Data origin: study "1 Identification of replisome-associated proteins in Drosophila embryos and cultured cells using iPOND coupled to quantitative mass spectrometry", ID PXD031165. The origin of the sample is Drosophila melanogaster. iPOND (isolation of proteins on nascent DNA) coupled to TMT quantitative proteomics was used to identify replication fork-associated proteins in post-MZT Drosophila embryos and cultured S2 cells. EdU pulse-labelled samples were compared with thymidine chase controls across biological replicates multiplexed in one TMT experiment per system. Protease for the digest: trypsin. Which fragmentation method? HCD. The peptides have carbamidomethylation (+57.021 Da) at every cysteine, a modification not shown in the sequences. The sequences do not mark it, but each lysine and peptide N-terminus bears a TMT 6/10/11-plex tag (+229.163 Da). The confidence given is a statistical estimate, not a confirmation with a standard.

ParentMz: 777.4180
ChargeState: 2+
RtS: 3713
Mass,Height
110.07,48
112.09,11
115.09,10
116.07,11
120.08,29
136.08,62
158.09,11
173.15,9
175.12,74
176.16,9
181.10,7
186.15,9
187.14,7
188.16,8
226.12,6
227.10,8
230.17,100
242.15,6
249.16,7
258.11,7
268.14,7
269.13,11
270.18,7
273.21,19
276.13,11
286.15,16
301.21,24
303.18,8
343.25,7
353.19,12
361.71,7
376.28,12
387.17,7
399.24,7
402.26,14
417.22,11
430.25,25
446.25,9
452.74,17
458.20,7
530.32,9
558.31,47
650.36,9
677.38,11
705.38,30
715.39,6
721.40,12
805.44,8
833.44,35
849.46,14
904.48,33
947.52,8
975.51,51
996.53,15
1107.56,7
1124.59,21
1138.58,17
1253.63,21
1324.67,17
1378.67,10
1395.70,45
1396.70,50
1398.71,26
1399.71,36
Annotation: y1 +R = 175.12, y2 +Q = 303.18, y5 +AYL = 650.36, y6 +A = 721.40, y7 +Q = 849.46, y8 +F = 996.53, y9 +Q = 1124.59, y10 +E = 1253.63, b1 +A = 301.21, b2 +E = 430.25, b3 +Q = 558.31, b4 +F = 705.38, b5 +Q = 833.44, b6 +A = 904.48, b7 +A = 975.51, b8 +Y = 1138.58, y1-NH3 = 158.09, y2-NH3 = 286.15, y3-NH3 = 399.24, y9-NH3 = 1107.56, a1 = 273.21, a2 = 402.26, a3 = 530.32, a4 = 677.38, a5 = 805.44, a7 = 947.52, internal LQ = 242.15, internal EQ = 258.11, internal QF = 276.13, imm R-NH3 = 112.09, imm F = 120.08, imm Y = 136.08, whole tag = 230.17
Best match: AEQFQAAYLQR
Match confidence: secure, 99%
Error: +0.9 ppm
Explained intensity: 64%
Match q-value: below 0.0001
Precursor neutral mass: 1552.821 Da
Order not fixed by the main ion series: none